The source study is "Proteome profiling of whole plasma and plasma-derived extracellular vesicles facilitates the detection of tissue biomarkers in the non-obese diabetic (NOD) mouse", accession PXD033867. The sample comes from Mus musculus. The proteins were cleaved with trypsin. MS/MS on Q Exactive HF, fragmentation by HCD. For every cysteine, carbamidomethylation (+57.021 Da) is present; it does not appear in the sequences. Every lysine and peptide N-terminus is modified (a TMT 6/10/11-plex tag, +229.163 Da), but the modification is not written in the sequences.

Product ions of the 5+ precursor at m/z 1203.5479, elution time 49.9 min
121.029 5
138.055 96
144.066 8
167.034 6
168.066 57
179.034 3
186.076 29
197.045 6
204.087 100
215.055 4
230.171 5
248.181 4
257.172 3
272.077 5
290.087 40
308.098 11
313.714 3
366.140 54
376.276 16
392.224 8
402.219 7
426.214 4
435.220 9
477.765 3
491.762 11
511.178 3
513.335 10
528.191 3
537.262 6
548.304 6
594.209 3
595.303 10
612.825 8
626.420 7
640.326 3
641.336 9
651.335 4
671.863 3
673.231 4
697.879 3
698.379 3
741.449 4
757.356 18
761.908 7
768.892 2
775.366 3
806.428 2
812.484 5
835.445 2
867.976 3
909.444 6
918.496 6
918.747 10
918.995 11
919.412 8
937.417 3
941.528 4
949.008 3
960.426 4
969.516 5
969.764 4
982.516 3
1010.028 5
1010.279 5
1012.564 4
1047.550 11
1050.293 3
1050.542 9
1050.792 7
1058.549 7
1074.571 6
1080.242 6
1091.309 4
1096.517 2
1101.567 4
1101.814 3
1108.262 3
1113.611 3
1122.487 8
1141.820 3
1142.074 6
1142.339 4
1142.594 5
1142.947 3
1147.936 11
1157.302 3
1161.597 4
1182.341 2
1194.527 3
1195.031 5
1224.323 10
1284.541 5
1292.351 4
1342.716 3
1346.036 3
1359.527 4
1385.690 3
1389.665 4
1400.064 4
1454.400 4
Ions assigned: 138.055 HexNAc fragment oxonium | 144.066 HexNAc fragment oxonium | 168.066 HexNAc-2H2O oxonium | 186.076 HexNAc-H2O oxonium | 204.087 HexNAc oxonium | 230.171 whole tag | 257.172 y2^2+ | 313.714 y3^2+ | 366.140 HexHexNAc oxonium | 376.276 y1 | 402.219 b2 | 426.214 b6-18^2+ | 435.220 b6^2+ | 491.762 b7^2+ | 513.335 y2 | 528.191 Hex2HexNAc oxonium | 548.304 b8^2+ | 612.825 b9^2+ | 626.420 y3 | 640.326 b4 | 641.336 b10^2+ | 671.863 y10^2+ | 697.879 b11^2+ | 698.379 b11^2+ 13C | 741.449 y4 | 761.908 b12^2+ | 812.484 y5 | 835.445 b13^2+ | 941.528 y6 | 949.008 b15^2+ | 982.516 b7 | 1012.564 y7 | 1080.242 Y0^3+ | 1113.611 y8 | 1147.936 Y1^3+ | 1342.716 y10
Plausible peptides:
1. GDTHTQILEGLQFNLTQTAEADIHK carrying about 2774 Da of N-glycan of unsettled composition, taking the precursor as the M+1 isotope peak | 90%